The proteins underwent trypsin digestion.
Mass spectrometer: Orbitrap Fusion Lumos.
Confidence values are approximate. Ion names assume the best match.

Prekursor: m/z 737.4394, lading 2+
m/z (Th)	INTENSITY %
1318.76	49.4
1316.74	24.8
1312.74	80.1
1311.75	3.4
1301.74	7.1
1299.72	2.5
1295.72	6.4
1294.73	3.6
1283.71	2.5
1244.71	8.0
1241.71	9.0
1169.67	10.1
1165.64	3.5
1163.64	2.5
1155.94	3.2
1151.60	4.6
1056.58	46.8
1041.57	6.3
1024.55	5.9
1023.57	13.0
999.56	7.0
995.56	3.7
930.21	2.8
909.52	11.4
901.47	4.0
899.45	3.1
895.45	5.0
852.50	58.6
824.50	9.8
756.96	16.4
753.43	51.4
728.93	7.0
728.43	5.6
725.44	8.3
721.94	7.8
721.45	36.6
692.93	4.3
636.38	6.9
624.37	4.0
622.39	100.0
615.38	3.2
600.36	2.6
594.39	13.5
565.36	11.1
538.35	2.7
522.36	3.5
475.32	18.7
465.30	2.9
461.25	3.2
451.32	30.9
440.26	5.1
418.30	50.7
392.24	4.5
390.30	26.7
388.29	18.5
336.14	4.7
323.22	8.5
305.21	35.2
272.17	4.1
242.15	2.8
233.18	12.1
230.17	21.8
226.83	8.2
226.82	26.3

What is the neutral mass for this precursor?
Result 1472.864 Da; calc: (m/z − 1.00728) × 2.

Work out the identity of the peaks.
451.32 → y1
565.36 → y2
721.45 → y4
999.56 → y6
1056.58 → y7
418.30 → b1
475.32 → b2
622.39 → b3
753.43 → b4
852.50 → b5
909.52 → b6
1023.57 → b7
390.30 → a1
594.39 → a3
725.44 → a4
824.50 → a5
995.56 → a7
728.43 → precursor-H2O(2+)
728.93 → precursor-NH3(2+)
336.14 → internal GFM
305.21 → intact tag

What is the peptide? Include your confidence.
[TMTpro]-IGFMVGNK[TMTpro] (confidence 99%)

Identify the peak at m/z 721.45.
mz=721.45; ion=y4; description=the last 4 residues (VGNK), charge 1+

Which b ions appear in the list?
b1, b2, b3, b4, b5, b6 and b7.